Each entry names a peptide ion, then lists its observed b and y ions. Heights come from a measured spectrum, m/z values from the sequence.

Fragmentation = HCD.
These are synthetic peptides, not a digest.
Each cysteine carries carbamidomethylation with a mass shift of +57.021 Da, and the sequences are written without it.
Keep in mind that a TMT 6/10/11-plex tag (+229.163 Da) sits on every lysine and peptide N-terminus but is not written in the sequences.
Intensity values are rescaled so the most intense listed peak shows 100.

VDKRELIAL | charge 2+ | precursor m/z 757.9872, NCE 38
1199.751 [1.0] (b6),
1186.736 [6.0] (y8),
1071.709 [25.0] (y7),
801.523 [2.0] (b3),
714.451 [4.0] (y6),
692.440 [23.0] (b8²⁺),
656.921 [32.0] (b7²⁺),
600.379 [24.0] (b6²⁺),
593.871 [3.0] (y8²⁺),
543.837 [22.0] (b5²⁺),
536.358 [100.0] (y7²⁺),
479.316 [9.0] (b4²⁺),
444.266 [40.0] (b2),
329.239 [8.0] (b1),
203.139 [2.0] (y2),
132.102 [1.0] (y1)

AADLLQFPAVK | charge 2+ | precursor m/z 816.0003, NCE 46
841.498 [8.0] (b6),
790.502 [3.0] (y5),
713.440 [15.0] (b5),
643.434 [15.0] (y4),
600.355 [31.0] (b4),
546.381 [4.0] (y3),
487.271 [100.0] (b3),
475.344 [10.0] (y2),
376.276 [23.0] (y1),
372.244 [12.0] (b2),
301.207 [22.0] (b1)

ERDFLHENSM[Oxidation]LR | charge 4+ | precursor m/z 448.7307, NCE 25
890.493 [5.0] (b5),
765.356 [8.0] (y6),
679.339 [2.0] (b9²⁺),
636.313 [31.0] (y5),
635.823 [7.0] (b8²⁺),
581.787 [2.0] (y9²⁺),
578.801 [15.0] (b7²⁺),
522.270 [20.0] (y4),
514.280 [100.0] (b6²⁺),
453.228 [12.0] (b9³⁺),
451.711 [3.0] (y7²⁺),
445.750 [44.0] (b5²⁺),
424.217 [43.0] (b8³⁺),
389.208 [5.0] (b4²⁺),
386.203 [35.0] (b7³⁺),
383.182 [2.0] (y6²⁺),
359.213 [1.0] (b1),
343.189 [25.0] (b6³⁺),
318.660 [2.0] (y5²⁺),
315.674 [5.0] (b3²⁺),
288.203 [14.0] (y2),
261.639 [3.0] (y4²⁺),
258.161 [2.0] (b2²⁺),
175.119 [15.0] (y1)

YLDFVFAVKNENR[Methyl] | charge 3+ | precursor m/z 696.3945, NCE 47
1319.763 [1.0] (y9),
1220.695 [5.0] (y8),
1184.655 [1.0] (b8),
1085.587 [4.0] (b7),
1073.626 [4.0] (y7),
1014.550 [8.0] (b6),
1002.589 [2.0] (y6),
903.521 [4.0] (y5),
867.481 [18.0] (b5),
771.460 [3.0] (b9²⁺),
768.413 [34.0] (b4),
733.919 [2.0] (y10²⁺),
621.345 [100.0] (b3),
610.851 [1.0] (y8²⁺),
546.263 [7.0] (y4),
537.317 [2.0] (y7²⁺),
506.318 [18.0] (b2),
501.798 [1.0] (y6²⁺),
452.264 [1.0] (y5²⁺),
432.220 [4.0] (y3),
393.234 [54.0] (b1),
303.178 [38.0] (y2),
189.135 [49.0] (y1)